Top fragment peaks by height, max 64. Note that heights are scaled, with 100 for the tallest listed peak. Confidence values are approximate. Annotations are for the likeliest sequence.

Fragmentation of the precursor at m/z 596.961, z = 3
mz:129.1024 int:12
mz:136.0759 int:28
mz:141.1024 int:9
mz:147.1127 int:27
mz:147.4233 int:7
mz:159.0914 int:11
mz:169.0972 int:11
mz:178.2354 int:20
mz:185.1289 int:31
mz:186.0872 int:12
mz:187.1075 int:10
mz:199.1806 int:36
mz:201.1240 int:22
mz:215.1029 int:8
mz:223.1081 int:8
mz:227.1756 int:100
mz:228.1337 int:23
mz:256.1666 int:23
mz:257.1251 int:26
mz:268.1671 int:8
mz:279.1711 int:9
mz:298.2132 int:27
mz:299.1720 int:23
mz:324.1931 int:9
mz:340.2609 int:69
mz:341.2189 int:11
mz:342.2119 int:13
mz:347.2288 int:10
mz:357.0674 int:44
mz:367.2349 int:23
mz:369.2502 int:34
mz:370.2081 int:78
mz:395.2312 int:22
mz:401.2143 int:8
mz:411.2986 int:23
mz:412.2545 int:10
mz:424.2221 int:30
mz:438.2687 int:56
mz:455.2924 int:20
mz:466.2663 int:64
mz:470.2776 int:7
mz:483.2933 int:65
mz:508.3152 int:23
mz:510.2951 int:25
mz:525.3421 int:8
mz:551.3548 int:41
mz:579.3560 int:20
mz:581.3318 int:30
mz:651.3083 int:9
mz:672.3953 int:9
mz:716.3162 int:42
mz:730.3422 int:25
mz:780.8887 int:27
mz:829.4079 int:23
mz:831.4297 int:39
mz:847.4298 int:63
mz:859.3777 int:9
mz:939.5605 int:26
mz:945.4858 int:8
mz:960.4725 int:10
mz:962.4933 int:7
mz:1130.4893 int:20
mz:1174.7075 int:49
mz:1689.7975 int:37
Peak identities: 147.1127 (y1); 347.2288 (y3); 510.2951 (y4); 581.3318 (y5); 831.4297 (y7); 960.4725 (y8); 780.8887 (y13^2); 1689.7975 (y14); 716.3162 (b6); 829.4079 (b7); 129.1024 (y1-H2O); 201.1240 (a2); 136.0759 (immonium Y)
Peptide call: VESRN[Deamidated]ELESYAYSIK
ID confidence: 95%
Monoisotopic mass: 1787.8578 Da
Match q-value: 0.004

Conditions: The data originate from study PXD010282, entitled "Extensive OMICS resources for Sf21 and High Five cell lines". Species listed for the study: Spodoptera frugiperda and Trichoplusia ni. Experimental condition: strain: High Five; material: cells; extract: tryptic peptides, high pH reversed-phase prefractionated; method: MaxQuant Andromeda peak list, HCD FTMS. The peptides result from digestion with trypsin. The peak lists were processed by MaxQuant, which moves fragments of known charge to their 1+ m/z.